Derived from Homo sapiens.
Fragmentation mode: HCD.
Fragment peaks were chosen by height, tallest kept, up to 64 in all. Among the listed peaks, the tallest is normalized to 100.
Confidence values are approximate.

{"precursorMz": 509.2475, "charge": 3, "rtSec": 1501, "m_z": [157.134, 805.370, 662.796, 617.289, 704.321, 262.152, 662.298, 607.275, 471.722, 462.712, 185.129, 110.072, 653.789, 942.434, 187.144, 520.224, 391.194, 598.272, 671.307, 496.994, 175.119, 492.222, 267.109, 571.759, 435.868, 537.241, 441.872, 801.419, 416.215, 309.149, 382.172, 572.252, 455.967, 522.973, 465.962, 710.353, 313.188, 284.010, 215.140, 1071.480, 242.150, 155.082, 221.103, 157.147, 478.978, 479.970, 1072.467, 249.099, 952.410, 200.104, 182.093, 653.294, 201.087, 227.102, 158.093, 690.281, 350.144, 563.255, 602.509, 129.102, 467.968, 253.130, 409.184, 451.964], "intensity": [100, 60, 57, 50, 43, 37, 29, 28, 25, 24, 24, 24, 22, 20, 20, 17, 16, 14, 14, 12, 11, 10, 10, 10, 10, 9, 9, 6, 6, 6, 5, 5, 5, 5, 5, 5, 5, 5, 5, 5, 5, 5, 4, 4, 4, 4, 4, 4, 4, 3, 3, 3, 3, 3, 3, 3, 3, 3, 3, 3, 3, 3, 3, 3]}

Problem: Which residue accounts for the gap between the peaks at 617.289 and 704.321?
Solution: The gap equals 87.032 and corresponds to serine (S), which has a residue mass of 87.032.

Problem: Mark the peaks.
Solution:
y_1+ +R: 175.119
y_2+ +S: 262.152
y_3+ +E: 391.194
y_5+ +PE: 617.289
y_5++: 309.149
y_6+ +S: 704.321
y_7+ +T: 805.370
y_8+ +H: 942.434
y_8++: 471.722
y_9+ +E: 1071.480
y_10++ +A: 571.759
y_11++ +A: 607.275
y_12++ +Q: 671.307
b_2+ +AL: 185.129
b_3+ +Q: 313.188
y_1-NH3+: 158.093
y_8-H2O++: 462.712
y_11-H2O++: 598.272
y_12-H2O++: 662.298
y_12-NH3++: 662.796
a_2+: 157.134
internal-QA: 200.104
internal-AE: 201.087
internal-PE: 227.102
internal-LQ: 242.150
internal-EH-H2O: 249.099
internal-EH: 267.109
internal-AAEH: 409.184
immonium H: 110.072

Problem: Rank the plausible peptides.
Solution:
  ALQAAEHTSPEESR - firm, 99%

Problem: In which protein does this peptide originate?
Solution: BEN domain-containing protein 7 (BEND7, Q8N7W2), residues 252 to 265.